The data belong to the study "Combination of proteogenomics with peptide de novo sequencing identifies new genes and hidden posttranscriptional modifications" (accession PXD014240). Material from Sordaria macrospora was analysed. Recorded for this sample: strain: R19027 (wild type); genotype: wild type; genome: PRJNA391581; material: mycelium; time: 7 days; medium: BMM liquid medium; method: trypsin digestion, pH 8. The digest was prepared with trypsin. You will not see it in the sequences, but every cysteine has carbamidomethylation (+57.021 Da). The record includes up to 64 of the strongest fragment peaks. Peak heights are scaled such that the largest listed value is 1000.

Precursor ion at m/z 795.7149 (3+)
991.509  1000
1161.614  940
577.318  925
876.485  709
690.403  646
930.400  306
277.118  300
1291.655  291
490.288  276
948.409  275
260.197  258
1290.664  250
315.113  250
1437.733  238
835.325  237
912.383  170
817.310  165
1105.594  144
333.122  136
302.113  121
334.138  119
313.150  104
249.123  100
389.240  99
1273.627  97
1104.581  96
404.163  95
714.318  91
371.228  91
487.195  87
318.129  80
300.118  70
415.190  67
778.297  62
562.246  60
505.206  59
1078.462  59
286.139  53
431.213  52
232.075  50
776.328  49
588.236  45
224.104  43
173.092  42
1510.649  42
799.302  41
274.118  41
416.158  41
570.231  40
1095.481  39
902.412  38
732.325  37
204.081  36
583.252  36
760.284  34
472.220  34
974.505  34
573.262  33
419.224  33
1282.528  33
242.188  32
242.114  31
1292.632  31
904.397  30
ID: ATCATTGDGLFEGLDWLSTELK (confident, 99%)
Modified residues: only the fixed ones | Monoisotopic mass: 2384.1206 Da | Backbone bonds with an ion: 17 of 21 | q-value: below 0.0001 | Source protein: ADP-ribosylation factor (SMACR_01609, A0A8S9A3R3) | Protein's organism: Sordaria macrospora | Neutral mass: 2384.123 Da
Annotated peaks: 260.20 y2 | 389.24 y3 | 490.29 y4 | 577.32 y5 | 690.40 y6 | 876.49 y7 | 991.51 y8 | 1104.58 y9 | 1161.61 y10 | 1290.66 y11 | 1437.73 y12 | 173.09 b2 | 333.12 b3 | 404.16 b4 | 505.21 b5 | 778.30 b8 | 835.33 b9 | 948.41 b10 | 1095.48 b11 | 242.19 y2-H2O | 371.23 y3-H2O | 1273.63 y11-NH3 | 315.11 b3-H2O | 487.20 b5-H2O | 588.24 b6-H2O | 760.28 b8-H2O | 817.31 b9-H2O | 930.40 b10-H2O | 204.08 int(CA-CO) | 232.08 int(CA) | 249.12 int(FE-CO) | 274.12 int(DW-CO) | 277.12 int(FE) | 286.14 int(DGL) | 300.12 int(STE-H2O) | 302.11 int(DW) | 318.13 int(STE) | 334.14 int(FEG) | 431.21 int(LSTE) | 472.22 int(GLDW)